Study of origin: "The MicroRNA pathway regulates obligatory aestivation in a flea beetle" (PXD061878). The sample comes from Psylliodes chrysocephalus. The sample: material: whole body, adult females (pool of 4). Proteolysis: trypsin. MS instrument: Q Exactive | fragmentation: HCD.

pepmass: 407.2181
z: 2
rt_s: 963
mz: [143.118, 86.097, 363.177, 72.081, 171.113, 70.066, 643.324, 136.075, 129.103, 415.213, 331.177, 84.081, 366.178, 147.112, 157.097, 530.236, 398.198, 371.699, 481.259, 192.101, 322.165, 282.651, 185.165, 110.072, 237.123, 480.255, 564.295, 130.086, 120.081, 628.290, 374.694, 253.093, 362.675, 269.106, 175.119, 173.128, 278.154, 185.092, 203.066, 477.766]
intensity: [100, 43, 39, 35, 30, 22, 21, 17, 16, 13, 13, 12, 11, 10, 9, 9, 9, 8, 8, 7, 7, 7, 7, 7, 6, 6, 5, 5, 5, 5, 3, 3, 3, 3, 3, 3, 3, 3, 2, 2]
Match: AVLDHMK
Confidence in the match: 99%
Modified residues: none
Calculated mass: 812.4215 Da
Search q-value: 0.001
Protein match: Glucose-6-phosphate isomerase (PSYICH_LOCUS11552, A0A9P0D3Q4)
Residues: 128-134
Protein's organism: Psylliodes chrysocephalus
Order not fixed by the main ion series: none
Ions assigned:
| m/z | ion |
|---|---|
| 72.081 | immonium V |
| 84.081 | immonium K-17 |
| 86.097 | immonium L/I |
| 110.072 | immonium H |
| 129.103 | y_1-18 |
| 130.086 | y_1-17 |
| 143.118 | a_2 |
| 147.112 | y_1 |
| 171.113 | b_2 |
| 253.093 | int DH |
| 269.106 | int HM |
| 278.154 | y_2 |
| 322.165 | y_5^2+ |
| 366.178 | int LDH |
| 371.699 | y_6^2+ |
| 415.213 | y_3 |
| 530.236 | y_4 |
| 643.324 | y_5 |